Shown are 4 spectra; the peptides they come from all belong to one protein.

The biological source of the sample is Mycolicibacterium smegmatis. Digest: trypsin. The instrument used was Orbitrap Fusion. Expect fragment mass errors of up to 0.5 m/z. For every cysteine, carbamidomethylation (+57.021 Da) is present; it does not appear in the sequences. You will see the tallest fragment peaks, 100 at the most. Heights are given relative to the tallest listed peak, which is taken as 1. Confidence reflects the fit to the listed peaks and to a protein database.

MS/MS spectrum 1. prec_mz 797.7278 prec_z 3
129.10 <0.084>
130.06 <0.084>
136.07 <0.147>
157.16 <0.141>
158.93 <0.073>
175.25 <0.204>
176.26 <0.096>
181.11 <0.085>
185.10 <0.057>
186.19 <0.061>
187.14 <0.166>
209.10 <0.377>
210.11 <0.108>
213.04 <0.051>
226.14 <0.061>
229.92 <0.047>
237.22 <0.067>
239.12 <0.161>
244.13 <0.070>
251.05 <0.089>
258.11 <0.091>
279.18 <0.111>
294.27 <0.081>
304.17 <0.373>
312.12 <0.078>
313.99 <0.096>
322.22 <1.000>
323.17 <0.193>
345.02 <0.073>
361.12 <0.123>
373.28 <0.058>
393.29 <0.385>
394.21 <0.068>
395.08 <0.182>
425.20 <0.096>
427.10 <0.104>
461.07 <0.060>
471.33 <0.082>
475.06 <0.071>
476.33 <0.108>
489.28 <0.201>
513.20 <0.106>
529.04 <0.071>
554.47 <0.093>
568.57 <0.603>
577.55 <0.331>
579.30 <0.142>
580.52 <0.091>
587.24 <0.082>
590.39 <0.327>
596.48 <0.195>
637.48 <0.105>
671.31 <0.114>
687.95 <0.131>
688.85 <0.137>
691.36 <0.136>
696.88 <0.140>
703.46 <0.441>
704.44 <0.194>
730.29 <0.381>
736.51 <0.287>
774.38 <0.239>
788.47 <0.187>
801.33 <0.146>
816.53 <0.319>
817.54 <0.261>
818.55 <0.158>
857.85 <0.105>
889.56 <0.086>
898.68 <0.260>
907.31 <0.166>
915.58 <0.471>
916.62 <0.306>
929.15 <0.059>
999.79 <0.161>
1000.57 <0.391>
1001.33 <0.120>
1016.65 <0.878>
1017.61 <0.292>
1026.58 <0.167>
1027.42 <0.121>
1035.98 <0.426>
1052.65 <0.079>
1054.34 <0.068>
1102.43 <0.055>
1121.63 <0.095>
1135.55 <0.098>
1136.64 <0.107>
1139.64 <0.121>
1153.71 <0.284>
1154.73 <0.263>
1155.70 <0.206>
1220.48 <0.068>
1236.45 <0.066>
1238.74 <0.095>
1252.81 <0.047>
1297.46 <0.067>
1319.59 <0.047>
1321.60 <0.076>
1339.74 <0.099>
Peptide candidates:
#1 ALHAWENDDSVHTVLLTGAGER	almost certain
Peak labels:
157.16	a2 or y1-H2O
175.25	y1
185.10	b2
294.27	a3
304.17	y2
322.22	b3
361.12	y3
393.29	b4
394.21	b4 isotope
471.33	y5-H2O
489.28	y5
568.57	y11-H2O++
577.55	y11++
579.30	b5
590.39	y6
703.46	y7
704.44	y7 isotope
774.38	y21+++
788.47	b14++
816.53	y8
907.31	y17++
915.58	y9
916.62	y9 isotope
1016.65	y10
1017.61	y10 isotope
1035.98	y19++
1052.65	b9
1136.64	y11-NH3
1139.64	b10
1153.71	y11
1238.74	b11
1252.81	y12
1339.74	y13

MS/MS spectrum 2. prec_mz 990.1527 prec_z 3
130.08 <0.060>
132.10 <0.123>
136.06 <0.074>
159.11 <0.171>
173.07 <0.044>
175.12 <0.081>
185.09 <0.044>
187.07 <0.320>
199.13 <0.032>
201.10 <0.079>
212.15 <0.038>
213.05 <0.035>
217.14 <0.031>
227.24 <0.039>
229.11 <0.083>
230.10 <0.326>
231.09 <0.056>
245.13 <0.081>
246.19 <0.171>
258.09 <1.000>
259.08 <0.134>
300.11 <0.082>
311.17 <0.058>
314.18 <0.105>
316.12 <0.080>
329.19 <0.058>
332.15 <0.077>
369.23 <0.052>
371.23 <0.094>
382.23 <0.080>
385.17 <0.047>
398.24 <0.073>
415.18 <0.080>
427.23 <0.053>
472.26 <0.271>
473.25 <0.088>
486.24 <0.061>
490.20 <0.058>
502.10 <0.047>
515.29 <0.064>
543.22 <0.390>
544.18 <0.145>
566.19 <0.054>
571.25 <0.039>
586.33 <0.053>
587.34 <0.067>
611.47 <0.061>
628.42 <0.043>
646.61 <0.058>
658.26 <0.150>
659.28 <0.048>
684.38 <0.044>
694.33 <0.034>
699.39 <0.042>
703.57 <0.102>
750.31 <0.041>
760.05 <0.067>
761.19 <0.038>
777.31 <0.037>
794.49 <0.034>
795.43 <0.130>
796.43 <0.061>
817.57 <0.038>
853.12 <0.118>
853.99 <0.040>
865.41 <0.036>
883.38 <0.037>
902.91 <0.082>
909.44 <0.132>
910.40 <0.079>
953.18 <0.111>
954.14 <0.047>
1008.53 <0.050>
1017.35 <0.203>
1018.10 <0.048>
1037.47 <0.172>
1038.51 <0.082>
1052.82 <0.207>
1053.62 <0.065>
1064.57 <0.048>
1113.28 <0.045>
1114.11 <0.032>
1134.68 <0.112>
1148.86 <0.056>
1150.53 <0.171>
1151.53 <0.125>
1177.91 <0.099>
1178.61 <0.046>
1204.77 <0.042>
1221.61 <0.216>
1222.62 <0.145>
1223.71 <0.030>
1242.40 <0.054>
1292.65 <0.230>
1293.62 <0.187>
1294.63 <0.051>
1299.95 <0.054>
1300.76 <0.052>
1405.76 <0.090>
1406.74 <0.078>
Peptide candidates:
#1 AWIDESYAGATVADILAALQNHDAPEAR	almost certain
Peak labels:
136.06	imm Y
159.11	imm W
175.12	y1
229.11	y2-NH3
230.10	a2
246.19	y2
258.09	b2
371.23	b3
398.24	y7++
472.26	y4
473.25	y4 isotope
486.24	b4
543.22	y5
544.18	y5 isotope
658.26	y6
659.28	y6 isotope
684.38	b6-H2O
703.57	y13++
760.05	y14++
795.43	y7
796.43	y7 isotope
817.57	y15++
853.12	y16++
865.41	b7
902.91	y17++
909.44	y8
910.40	y8 isotope
953.18	y18++
1017.35	y20++
1037.47	y9
1038.51	y9 isotope
1052.82	y21++
1064.57	b10
1150.53	y10
1151.53	y10 isotope
1177.91	y23++
1221.61	y11
1222.62	y11 isotope
1292.65	y12
1293.62	y12 isotope
1405.76	y13
1406.74	y13 isotope

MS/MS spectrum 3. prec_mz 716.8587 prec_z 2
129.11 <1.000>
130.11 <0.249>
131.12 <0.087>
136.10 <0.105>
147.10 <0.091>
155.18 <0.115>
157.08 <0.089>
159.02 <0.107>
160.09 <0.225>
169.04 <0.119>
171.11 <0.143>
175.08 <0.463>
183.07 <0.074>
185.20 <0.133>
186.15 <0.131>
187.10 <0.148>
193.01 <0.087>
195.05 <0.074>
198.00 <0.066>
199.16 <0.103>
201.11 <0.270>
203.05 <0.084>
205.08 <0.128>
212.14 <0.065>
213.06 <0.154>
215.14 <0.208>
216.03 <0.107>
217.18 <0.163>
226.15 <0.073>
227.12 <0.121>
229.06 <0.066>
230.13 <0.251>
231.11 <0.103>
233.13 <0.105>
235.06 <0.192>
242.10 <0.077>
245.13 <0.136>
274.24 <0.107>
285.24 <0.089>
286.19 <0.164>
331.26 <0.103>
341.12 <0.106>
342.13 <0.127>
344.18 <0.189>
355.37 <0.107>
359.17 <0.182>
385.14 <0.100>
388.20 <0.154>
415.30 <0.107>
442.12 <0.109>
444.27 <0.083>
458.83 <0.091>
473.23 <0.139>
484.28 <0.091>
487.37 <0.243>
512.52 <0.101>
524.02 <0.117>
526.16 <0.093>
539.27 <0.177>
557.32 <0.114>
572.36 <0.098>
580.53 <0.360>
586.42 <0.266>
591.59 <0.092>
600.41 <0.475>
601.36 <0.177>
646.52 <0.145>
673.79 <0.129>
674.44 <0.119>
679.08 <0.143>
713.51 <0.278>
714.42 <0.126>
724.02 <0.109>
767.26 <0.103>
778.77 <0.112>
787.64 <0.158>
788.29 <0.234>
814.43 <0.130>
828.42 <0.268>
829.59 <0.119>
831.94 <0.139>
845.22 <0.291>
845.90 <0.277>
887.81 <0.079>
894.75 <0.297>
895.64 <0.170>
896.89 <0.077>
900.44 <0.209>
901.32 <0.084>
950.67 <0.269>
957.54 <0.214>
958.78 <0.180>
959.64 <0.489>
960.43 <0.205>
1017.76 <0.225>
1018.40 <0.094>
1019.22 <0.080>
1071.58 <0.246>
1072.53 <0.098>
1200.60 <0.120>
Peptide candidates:
#1 MTENEDILVNVR	almost certain
Peak labels:
157.08	y1-H2O
175.08	y1
205.08	a2
215.14	b2-H2O
233.13	b2
274.24	y2
344.18	b3-H2O
388.20	y3
487.37	y4
600.41	y5
601.36	y5 isotope
713.51	y6
714.42	y6 isotope
828.42	y7
829.59	y7 isotope
957.54	y8
1071.58	y9
1072.53	y9 isotope
1200.60	y10

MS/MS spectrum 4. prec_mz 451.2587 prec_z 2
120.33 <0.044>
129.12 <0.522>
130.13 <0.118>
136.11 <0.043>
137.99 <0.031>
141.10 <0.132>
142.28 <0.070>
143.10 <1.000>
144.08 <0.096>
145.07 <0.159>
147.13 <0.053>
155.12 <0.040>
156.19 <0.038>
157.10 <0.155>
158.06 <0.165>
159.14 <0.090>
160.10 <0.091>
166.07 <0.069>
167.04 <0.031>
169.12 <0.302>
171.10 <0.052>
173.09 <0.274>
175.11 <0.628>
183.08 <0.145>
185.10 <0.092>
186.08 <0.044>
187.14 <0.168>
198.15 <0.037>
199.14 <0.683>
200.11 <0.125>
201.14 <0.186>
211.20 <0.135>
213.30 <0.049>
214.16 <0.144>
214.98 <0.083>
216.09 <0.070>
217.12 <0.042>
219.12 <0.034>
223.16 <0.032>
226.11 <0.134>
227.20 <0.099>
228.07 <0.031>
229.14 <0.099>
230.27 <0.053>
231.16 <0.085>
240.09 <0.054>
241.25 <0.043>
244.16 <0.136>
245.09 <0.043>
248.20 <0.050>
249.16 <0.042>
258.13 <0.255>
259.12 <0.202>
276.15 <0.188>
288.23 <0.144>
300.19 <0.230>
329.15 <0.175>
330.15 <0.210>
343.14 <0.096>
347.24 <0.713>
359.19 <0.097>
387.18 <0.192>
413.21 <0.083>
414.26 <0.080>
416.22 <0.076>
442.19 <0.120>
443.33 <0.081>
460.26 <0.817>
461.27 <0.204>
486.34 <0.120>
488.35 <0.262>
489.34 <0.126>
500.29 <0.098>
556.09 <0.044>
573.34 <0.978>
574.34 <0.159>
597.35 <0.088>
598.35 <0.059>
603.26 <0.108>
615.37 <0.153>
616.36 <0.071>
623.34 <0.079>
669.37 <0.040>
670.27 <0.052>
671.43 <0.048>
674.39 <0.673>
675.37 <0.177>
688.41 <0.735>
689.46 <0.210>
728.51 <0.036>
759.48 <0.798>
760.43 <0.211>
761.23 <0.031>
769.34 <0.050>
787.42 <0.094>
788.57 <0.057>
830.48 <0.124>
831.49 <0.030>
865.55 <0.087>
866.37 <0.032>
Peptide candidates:
#1 AAADLIATR	almost certain
Peak labels:
143.10	b2
157.10	y1-H2O
158.06	y1-NH3
175.11	y1
214.16	b3
258.13	y2-H2O
276.15	y2
329.15	b4
330.15	y3-NH3
347.24	y3
442.19	b5
460.26	y4
461.27	y4 isotope
573.34	y5
574.34	y5 isotope
688.41	y6
689.46	y6 isotope
759.48	y7
760.43	y7 isotope
830.48	y8
831.49	y8 isotope

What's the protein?
3-hydroxyisobutyryl-CoA hydrolase (echA9, I7GDU3).

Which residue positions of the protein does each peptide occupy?
MTENEDILVNVR (1-12), ALHAWENDDSVHTVLLTGAGER (40-61), AWIDESYAGATVADILAALQNHDAPEAR (224-251), AAADLIATR (252-260).

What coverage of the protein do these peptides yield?
The covered part amounts to 71 of 348 residues (20%).